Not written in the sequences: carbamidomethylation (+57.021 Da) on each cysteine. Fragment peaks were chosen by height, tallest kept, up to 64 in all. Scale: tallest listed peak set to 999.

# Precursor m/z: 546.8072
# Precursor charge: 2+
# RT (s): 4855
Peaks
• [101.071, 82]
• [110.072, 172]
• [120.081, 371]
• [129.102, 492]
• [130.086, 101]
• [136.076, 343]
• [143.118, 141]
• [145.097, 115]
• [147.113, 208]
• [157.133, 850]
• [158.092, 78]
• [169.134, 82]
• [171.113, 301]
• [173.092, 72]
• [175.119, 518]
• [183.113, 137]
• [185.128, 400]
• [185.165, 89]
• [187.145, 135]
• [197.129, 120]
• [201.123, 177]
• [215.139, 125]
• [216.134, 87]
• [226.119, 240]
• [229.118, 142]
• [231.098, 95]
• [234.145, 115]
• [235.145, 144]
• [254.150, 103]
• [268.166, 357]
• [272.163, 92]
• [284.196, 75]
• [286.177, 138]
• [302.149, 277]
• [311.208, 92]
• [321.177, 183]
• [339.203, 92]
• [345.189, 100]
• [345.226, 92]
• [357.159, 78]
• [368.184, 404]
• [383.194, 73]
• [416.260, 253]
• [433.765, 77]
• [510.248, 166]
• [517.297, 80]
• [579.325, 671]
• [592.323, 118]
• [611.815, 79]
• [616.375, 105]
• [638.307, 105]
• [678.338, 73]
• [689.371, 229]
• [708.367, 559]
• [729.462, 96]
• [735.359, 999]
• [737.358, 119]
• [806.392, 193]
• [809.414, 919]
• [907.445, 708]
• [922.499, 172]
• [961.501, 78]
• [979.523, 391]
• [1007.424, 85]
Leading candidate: LGLTEYAAVR
Probability correct: 99%
Other candidates: n/a
Modified residues: none; Chemical formula: C49H81N13O15; Calculated monoisotopic mass: 1091.5975 Da; Precursor error: +2.1 ppm; Bond coverage: 8 of 9; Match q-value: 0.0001; Protein: Arginine kinase (DPMN_045310, A0A9D4I1A3); Neutral mass: 1091.600 Da; Order taken from the database: A8-V9
Ions assigned: 136.076: imm Y | 143.118: a2 | 158.092: y1-NH3 | 171.113: b2 | 175.119: y1 | 254.150: internal GLT-H2O | 272.163: internal GLT | 284.196: b3 | 345.226: y3 | 416.260: y4 | 579.325: y5 | 708.367: y6 | 809.414: y7 | 922.499: y8 | 961.501: y9-H2O | 979.523: y9
Probable second peptide in the scan: AITAPQMFGR/2 at m/z 546.29, with 185.128: b2 | 286.177: b3 | 510.248: y4 | 638.307: y5 | 735.359: y6 | 806.392: y7 | 907.445: y8

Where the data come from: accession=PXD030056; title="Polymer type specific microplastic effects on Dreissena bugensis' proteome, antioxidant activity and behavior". Species of origin: Dreissena rostriformis bugensis. The peptides result from digestion with trypsin. Spectrometer: Q Exactive HF-X.